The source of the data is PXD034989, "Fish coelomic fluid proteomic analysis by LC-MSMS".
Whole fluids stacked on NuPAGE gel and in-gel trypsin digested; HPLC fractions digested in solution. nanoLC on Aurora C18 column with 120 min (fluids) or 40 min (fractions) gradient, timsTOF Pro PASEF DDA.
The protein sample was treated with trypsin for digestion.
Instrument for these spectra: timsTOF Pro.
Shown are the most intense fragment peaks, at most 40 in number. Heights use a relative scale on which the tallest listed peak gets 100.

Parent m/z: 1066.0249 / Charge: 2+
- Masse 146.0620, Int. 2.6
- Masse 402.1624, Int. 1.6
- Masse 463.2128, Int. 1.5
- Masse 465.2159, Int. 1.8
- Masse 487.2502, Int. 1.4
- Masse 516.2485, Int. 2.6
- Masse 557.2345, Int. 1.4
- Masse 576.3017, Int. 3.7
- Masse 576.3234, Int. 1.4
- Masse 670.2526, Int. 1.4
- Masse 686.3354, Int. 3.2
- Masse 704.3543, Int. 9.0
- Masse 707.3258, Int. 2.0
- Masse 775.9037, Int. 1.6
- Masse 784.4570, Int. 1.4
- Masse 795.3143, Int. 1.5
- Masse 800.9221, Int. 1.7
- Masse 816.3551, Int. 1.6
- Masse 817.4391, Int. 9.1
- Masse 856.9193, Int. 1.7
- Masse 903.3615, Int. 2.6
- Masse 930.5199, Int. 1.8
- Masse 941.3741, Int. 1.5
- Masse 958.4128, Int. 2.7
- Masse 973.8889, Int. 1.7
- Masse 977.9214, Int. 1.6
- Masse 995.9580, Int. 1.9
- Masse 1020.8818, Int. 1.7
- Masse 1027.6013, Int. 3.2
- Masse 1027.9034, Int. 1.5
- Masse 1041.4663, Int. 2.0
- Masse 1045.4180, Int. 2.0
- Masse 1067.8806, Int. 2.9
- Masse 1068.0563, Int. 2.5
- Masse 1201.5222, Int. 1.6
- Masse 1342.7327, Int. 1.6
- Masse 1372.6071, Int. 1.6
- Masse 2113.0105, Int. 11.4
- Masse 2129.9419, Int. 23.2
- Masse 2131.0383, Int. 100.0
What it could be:
1. INDATC[+57.0215]NNANILLQIDNSK (fairly confident)
PTMs: carbamidomethylation on C6; Calculated monoisotopic mass: 2130.0375 Da; Matched intensity: 59%; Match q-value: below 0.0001; Neutral mass: 2130.035 Da
Explained peaks:
463.2128,y4
576.3017,y5
704.3543,y6
817.4391,y7
930.5199,y8
1342.7327,y12
903.3615,b8
1201.5222,b11
2131.0383,p